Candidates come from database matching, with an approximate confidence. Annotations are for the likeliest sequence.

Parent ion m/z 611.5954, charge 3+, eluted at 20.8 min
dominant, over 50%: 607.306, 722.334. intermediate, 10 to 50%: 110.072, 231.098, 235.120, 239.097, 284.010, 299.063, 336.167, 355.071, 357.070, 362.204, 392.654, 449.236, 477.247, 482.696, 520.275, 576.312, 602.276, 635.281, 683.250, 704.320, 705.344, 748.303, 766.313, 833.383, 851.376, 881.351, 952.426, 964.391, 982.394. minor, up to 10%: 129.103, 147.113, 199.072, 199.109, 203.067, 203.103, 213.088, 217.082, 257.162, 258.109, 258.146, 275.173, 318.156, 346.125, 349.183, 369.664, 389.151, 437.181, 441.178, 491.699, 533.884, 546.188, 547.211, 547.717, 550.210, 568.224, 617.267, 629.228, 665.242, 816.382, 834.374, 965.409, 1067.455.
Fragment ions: 147.113 is y1+ +K, 275.173 is y2+ +Q, 362.204 is y3+ +S, 449.236 is y4+ +S, 520.275 is y5+ +A, 607.306 is y6+ +S, 722.334 is y7+ +D, 851.376 is y8+ +E, 952.426 is y9+ +T, 1067.455 is y10+ +D, 199.109 is b2+ +TP, 336.167 is b3+ +H, 635.281 is b6+ +PDS, 881.351 is b8+ +MD, 441.178 is b8++, 982.394 is b9+ +T, 491.699 is b9++, 129.103 is y1-H2O+, 257.162 is y2-H2O+, 258.146 is y2-NH3+, 704.320 is y7-H2O+, 318.156 is b3-H2O+, 617.267 is b6-H2O+, 964.391 is b9-H2O+, 482.696 is b9-H2O++, 199.072 is internal DT-H2O, 203.067 is internal DS, 203.103 is internal TE-CO, 213.088 is internal PD, 217.082 is internal DT, 231.098 is internal TE, 235.120 is internal PH, 346.125 is internal DTE, 437.181 is internal HPDS, 546.188 is internal PDSMD, 110.072 is Imm-H
Top candidate: TPHPDSMDTEDSASSQK 99%
Monoisotopic mass: 1831.7530 Da
Intensity explained: 63%
Cleavages seen: 13 of 16
Species: Homo sapiens

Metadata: The analysed material came from Homo sapiens. How were the ions fragmented? By HCD.